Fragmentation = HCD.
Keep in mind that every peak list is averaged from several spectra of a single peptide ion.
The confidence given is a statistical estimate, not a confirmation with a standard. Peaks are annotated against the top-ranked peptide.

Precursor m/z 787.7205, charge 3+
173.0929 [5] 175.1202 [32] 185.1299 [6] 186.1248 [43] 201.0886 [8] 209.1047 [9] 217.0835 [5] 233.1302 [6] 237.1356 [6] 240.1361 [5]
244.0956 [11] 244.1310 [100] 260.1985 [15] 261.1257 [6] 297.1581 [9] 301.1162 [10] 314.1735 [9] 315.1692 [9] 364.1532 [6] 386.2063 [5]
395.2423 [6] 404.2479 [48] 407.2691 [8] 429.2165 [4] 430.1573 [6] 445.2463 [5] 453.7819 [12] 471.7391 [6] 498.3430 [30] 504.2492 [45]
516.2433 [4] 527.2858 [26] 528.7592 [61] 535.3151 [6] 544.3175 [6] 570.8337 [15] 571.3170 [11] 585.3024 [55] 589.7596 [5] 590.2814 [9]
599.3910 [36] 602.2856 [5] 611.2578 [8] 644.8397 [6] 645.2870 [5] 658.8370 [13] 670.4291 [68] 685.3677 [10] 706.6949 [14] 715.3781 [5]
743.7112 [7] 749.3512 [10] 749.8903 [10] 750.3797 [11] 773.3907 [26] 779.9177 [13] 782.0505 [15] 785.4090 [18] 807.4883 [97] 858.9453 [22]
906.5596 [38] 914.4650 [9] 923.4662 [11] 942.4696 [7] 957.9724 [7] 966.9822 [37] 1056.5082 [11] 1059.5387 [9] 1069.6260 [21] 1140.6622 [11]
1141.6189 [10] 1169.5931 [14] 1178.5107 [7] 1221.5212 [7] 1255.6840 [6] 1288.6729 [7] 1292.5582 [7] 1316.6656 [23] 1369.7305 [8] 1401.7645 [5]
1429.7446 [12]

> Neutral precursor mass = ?
2360.140 Da; that is (m/z − 1.00728) times 3.

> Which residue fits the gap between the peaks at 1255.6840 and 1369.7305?
Delta = 114.0465; match: asparagine (N) (residue mass 114.0429).

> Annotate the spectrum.
173.09 [int AT], 175.12 [y1], 186.12 [int GK], 201.09 [int AE], 209.10 [int HA], 217.08 [int SE], 237.14 [int VH], 244.10 [b2], 297.16 [int EGK-H2O], 301.12 [b3], 315.17 [int EGK], 364.15 [int SEF], 395.24 [y7-H2O 2+], 404.25 [y7 2+], 429.22 [b4], 430.16 [int AEND], 453.78 [y8 2+], 498.34 [y4], 516.24 [b5], 535.32 [y9 2+], 570.83 [y10 2+], 599.39 [y5], 611.26 [b11 2+], 645.29 [b6], 670.43 [y6], 685.37 [y12 2+], 706.69 [y19 3+], 749.89 [y13 2+], 750.38 [y13 2+ M+1], 782.05 [prec-NH3 3+], 785.41 [y14 2+], 807.49 [y7], 858.95 [y15 2+], 906.56 [y8], 914.47 [y16-H2O 2+], 923.47 [y16 2+], 957.97 [y17-H2O 2+], 966.98 [y17 2+], 1059.54 [y19 2+], 1069.63 [y9], 1140.66 [y10], 1255.68 [y11], 1292.56 [b12], 1369.73 [y12]

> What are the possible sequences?
[+43.0058]-AEGKSEFAENDAYVHATPLIR (98%)